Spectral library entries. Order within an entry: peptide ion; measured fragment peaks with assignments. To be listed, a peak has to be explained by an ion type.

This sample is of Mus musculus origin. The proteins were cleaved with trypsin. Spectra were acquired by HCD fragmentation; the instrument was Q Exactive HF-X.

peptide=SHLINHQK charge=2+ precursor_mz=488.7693
84.045/6.0 <Q-NH3 immonium>
84.081/96.8 <K-NH3 immonium>
86.097/26.9 <L/I immonium>
110.072/25.8 <H immonium>
129.102/100.0 <y(1)-H2O>
130.087/15.5 <y(1)-NH3>
147.113/28.5 <y(1)>
225.098/54.9 <b(2)>
257.161/8.0 <y(2)-H2O>
258.144/10.4 <y(2)-NH3>
338.183/9.3 <b(3)>
479.770/14.5 <p-H2O++>
565.309/5.3 <b(5)>
639.361/7.5 <y(5)>
702.365/4.3 <b(6)>
752.438/17.2 <y(6)>
Chance of being right: 0.99

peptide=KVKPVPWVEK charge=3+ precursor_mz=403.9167
84.081/79.6 <K-NH3 immonium>
129.102/100.0 <y(1)-H2O>
130.086/25.9 <y(1)-NH3>
147.113/58.1 <y(1)>
329.682/23.8 <y(5)++>
375.223/13.1 <y(3)>
561.301/15.9 <y(4)>
658.354/32.8 <y(5)>
854.476/3.8 <y(7)>
Chance of being right: 0.99